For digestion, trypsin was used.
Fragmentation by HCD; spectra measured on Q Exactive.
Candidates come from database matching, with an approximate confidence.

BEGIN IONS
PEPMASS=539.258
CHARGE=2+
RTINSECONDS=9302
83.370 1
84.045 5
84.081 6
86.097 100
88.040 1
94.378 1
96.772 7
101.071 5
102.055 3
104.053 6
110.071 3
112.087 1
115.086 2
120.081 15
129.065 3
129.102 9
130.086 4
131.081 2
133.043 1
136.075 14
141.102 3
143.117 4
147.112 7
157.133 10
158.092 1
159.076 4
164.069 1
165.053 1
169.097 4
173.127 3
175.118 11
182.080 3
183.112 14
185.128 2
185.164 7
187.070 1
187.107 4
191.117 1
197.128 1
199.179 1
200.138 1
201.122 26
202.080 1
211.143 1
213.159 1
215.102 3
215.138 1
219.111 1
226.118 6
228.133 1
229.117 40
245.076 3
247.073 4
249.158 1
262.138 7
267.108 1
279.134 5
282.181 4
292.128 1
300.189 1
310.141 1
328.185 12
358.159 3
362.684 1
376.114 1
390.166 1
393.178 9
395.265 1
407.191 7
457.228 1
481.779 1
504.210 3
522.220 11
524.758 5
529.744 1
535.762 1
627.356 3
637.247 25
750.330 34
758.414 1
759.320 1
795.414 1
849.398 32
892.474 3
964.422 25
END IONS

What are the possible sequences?
1. LDVLDEMDK	secure, 99%

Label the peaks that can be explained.
84.05 = immonium E-H2O; 84.08 = immonium K-NH3; 86.10 = immonium L/I; 88.04 = immonium D; 102.06 = immonium E; 104.05 = immonium M; 129.10 = y1-H2O; 130.09 = y1-NH3; 147.11 = y1; 185.16 = int(VL-CO); 187.11 = int(DV-CO); 201.12 = a2; 213.16 = int(VL); 215.10 = int(DV); 229.12 = b2; 245.08 = int(DE); 247.07 = int(MD); 262.14 = y2; 300.19 = a3; 328.19 = b3; 358.16 = int(LDE); 376.11 = int(DEM); 393.18 = y3; 457.23 = int(VLDE); 504.21 = y4-H2O; 522.22 = y4; 637.25 = y5; 750.33 = y6; 849.40 = y7; 964.42 = y8

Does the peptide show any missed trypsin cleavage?
None present.

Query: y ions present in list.
y1, y2, y3, y4, y5, y6, y7 and y8.

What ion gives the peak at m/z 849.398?
The ion y7 accounts for m/z 849.398: the last 7 residues (VLDEMDK), charge 1+.